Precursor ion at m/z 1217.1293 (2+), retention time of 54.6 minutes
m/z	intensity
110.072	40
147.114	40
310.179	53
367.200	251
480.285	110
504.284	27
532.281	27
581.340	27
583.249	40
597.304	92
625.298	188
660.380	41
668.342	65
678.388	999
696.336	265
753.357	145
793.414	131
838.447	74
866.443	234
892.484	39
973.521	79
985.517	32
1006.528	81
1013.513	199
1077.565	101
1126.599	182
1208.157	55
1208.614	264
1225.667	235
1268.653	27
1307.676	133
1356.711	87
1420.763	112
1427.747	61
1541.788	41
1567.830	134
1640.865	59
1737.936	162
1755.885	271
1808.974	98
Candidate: ISSAEHAGLFLVMANVDPTIGYK
Certainty: 0.99
PTMs: none
Molecular formula: C110H173N27O33S
Mass error: +1.3 ppm
Source protein: Short/branched chain specific acyl-CoA dehydrogenase, mitochondrial (ACADSB, P45954)
Position in protein: 208-230
Protein's organism: Homo sapiens
Precursor neutral mass: 2432.244 Da
Stretches of unproven order: I1-E5, P18-T19
Explained peaks:
m/z 110.07: imm H
m/z 147.11: y1
m/z 310.18: y2
m/z 367.20: y3
m/z 480.29: y4
m/z 532.28: int PTIGY
m/z 597.30: a6
m/z 625.30: b6
m/z 660.38: y6-18
m/z 668.34: a7
m/z 678.39: y6
m/z 696.34: b7
m/z 753.36: b8
m/z 793.41: y7
m/z 838.45: a9
m/z 866.44: b9
m/z 892.48: y8
m/z 973.52: y18(2+)
m/z 985.52: a10
m/z 1006.53: y9
m/z 1013.51: b10
m/z 1077.57: y10
m/z 1126.60: b11
m/z 1208.61: y11
m/z 1225.67: b12
m/z 1307.68: y12
m/z 1356.71: b13
m/z 1420.76: y13
m/z 1427.75: b14
m/z 1541.79: b15
m/z 1567.83: y14
m/z 1640.87: b16
m/z 1737.94: y16
m/z 1755.89: b17
m/z 1808.97: y17

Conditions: The biological source of the sample is Homo sapiens. Tandem mass spectra were obtained by HCD.